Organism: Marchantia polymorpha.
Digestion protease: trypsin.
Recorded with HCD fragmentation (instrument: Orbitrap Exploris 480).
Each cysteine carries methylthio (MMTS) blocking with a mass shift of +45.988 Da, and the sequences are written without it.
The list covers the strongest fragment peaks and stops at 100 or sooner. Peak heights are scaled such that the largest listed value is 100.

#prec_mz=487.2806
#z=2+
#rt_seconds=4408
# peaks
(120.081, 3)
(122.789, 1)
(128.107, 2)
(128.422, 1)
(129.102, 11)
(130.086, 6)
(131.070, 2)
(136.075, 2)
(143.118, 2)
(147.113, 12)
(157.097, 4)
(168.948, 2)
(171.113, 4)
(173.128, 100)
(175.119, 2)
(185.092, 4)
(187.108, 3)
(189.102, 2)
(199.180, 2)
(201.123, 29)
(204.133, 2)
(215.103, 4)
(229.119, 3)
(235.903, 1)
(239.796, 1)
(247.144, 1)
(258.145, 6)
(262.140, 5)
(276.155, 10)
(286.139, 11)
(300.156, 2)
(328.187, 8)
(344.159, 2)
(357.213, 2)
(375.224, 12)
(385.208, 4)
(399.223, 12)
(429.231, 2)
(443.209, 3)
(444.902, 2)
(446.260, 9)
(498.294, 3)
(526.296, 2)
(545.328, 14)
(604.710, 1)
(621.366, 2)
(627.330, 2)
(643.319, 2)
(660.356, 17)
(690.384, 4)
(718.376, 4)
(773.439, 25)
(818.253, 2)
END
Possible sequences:
1) SLLDVAVEK (high)
Chemical formula: C43H76N10O15; Mass error: -2.6 ppm; Bonds covered: 7 of 8; Measured neutral mass: 972.547 Da; Residues the ladder does not order: S1-L2
Fragment matches: 129.102 -> y1-H2O, 130.086 -> y1-NH3, 143.118 -> internal VA-CO, 147.113 -> y1, 171.113 -> internal VA, 173.128 -> a2, 187.108 -> internal DV-CO, 201.123 -> b2, 215.103 -> internal DV, 229.119 -> internal LD, 258.145 -> y2-H2O, 276.155 -> y2, 286.139 -> internal DVA, 300.156 -> internal AVE, 328.187 -> internal LDV, 357.213 -> y3-H2O, 375.224 -> y3, 385.208 -> internal DVAV, 399.223 -> internal LDVA, 429.231 -> b4, 446.260 -> y4, 545.328 -> y5, 660.356 -> y6, 773.439 -> y7